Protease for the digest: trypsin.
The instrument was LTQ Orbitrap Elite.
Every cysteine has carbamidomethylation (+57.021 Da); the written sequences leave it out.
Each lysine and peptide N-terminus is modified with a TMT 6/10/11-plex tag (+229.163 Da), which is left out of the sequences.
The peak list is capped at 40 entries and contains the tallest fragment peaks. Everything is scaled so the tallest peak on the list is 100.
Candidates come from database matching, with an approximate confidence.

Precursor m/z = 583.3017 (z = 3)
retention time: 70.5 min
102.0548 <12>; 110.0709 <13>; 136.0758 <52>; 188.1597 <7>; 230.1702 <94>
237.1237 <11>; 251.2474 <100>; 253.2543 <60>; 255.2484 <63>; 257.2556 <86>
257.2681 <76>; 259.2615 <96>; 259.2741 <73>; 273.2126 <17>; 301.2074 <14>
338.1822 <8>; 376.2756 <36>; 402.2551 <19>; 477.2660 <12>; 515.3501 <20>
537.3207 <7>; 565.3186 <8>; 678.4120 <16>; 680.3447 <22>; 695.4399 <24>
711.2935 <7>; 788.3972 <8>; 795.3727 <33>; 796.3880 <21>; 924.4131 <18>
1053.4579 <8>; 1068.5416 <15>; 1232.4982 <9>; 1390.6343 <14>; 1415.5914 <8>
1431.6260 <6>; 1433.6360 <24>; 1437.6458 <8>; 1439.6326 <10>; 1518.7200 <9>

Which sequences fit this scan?
ATYDDEEYRK
Confidence: almost certain

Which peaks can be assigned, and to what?
376.28 y1
695.44 y3
477.27 y5²⁺
301.21 b1
402.26 b2
565.32 b3
680.34 b4
795.37 b5
924.41 b6
1053.46 b7
515.35 y2-NH3
678.41 y3-NH3
273.21 a1
537.32 a3
102.05 imm E
136.08 imm Y
230.17 whole tag

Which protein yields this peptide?
Hemicentin (MGAL_10B047027, A0A8B6FU41), residues 2746 to 2755.

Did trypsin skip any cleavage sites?
1, C-terminal to R9.